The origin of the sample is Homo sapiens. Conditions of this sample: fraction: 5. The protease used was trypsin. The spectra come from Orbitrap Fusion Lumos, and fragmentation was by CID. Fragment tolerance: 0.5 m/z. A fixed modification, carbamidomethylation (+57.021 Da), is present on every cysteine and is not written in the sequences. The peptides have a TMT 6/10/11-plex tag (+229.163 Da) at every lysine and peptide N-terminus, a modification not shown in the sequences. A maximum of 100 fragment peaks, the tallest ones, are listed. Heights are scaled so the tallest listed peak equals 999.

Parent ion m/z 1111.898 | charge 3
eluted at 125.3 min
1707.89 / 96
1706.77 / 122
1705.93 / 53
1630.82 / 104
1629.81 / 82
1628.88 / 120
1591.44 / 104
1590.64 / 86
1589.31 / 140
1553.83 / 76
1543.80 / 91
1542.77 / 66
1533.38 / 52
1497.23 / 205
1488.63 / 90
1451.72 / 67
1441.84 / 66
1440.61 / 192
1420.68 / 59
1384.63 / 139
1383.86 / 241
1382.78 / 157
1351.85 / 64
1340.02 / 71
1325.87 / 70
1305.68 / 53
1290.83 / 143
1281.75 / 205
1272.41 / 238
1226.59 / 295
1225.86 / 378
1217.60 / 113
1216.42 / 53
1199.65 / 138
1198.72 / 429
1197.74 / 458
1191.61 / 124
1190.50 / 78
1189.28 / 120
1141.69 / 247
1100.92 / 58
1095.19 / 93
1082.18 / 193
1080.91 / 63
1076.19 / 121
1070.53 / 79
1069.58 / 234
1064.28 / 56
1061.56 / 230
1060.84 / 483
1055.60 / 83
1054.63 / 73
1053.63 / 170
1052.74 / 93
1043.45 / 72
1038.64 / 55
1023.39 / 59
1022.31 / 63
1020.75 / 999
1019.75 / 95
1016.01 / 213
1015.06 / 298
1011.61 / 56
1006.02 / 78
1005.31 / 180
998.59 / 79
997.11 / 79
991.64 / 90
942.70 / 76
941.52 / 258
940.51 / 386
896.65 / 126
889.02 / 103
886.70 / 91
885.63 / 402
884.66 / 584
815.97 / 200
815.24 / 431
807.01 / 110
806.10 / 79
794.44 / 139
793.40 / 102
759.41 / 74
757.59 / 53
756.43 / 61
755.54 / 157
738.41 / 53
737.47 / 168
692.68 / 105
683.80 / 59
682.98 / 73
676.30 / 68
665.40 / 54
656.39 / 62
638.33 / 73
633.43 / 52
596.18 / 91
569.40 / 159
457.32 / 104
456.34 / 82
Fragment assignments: 456.34 b2 | 569.40 b3 | 633.43 y3 | 656.39 b4 | 737.47 b5-H2O | 738.41 b5-H2O 13C | 755.54 b5 | 756.43 b5 13C | 793.40 y4 | 815.24 y11++ | 884.66 b6 | 885.63 b6 13C | 896.65 y12++ | 940.51 y5 | 941.52 y5 13C | 1005.31 y14++ | 1053.63 y6 | 1054.63 y6 13C | 1197.74 b9 or b19++ | 1225.86 y18++ | 1325.87 b10 | 1382.78 b11 | 1542.77 b12 | 1628.88 y11 | 1629.81 y11 13C | 1705.93 b13
Hits:
* ILLSVEPTDQGCYPLNNHLFCKPC (99%)
Formula: C142[13C]8H235N35[15N]2O42S3; Explained intensity: 33%; From protein: Filamin-binding LIM protein 1 (FBLIM1, Q8WUP2); Residues: 340-363; Organism: Homo sapiens; Neutral mass: 3332.672 Da; Peptide ends: one end was not made by the enzyme; Residues whose order the peaks leave open: I1-L2, P7-Q10, P14-H18, K22-C24